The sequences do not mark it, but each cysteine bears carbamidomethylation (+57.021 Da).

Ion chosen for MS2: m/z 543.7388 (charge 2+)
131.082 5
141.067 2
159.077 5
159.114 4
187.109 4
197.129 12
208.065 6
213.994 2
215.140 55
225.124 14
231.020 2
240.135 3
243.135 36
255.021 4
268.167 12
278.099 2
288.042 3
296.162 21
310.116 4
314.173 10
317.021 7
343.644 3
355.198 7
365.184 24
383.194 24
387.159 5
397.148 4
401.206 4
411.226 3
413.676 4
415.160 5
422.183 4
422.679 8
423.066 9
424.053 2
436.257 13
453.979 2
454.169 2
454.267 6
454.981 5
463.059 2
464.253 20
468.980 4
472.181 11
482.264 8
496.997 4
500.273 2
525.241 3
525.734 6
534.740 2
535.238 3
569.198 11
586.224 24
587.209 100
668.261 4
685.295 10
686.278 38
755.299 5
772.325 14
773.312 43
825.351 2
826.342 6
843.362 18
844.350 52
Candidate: ELASVN(deam)GHSGD (0.99)
Chemical formula: C43H67N13O20 | Bond coverage: 7 of 10 | Source protein: Pre-mRNA-processing factor 39 (PRPF39, Q86UA1) | Location: 271-281 | Observed mass: 1085.463 Da | Residues whose order the peaks leave open: E1-L2, S9-D11
Peaks accounted for:
131.082 5 internal AS-CO
141.067 2 internal AS-H2O
159.077 5 internal AS
159.114 4 internal SV-CO
187.109 4 internal SV
197.129 12 unknown
208.065 6 unknown
213.994 2 unknown
215.140 55 a_2
225.124 14 b_2-H2O
231.020 2 unknown
240.135 3 unknown
243.135 36 b_2
255.021 4 unknown
268.167 12 unknown
278.099 2 y_3
288.042 3 unknown
296.162 21 b_3-H2O
310.116 4 internal N(deam)GH
314.173 10 b_3
317.021 7 unknown
343.644 3 y_7^2
355.198 7 unknown
365.184 24 unknown
383.194 24 b_4-H2O
387.159 5 y_8^2
397.148 4 y_4-H2O
401.206 4 b_4
411.226 3 unknown
413.676 4 y_9-H2O^2
415.160 5 y_4
422.183 4 unknown
422.679 8 y_9^2
423.066 9 unknown
424.053 2 unknown
436.257 13 unknown
453.979 2 unknown
454.169 2 y_5-H2O
454.267 6 unknown
454.981 5 unknown
463.059 2 unknown
464.253 20 unknown
468.980 4 unknown
472.181 11 y_5
482.264 8 b_5-H2O
496.997 4 unknown
500.273 2 b_5
525.241 3 unknown
525.734 6 unknown
534.740 2 p-H2O^2
535.238 3 p-H2O^2 isotope
569.198 11 y_6-H2O
586.224 24 unknown
587.209 100 y_6
668.261 4 y_7-H2O
685.295 10 unknown
686.278 38 y_7
755.299 5 y_8-H2O
772.325 14 unknown
773.312 43 y_8
825.351 2 unknown
826.342 6 y_9-H2O
843.362 18 unknown
844.350 52 y_9

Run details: Sampled organism(s): Homo sapiens. Fragmentation by HCD.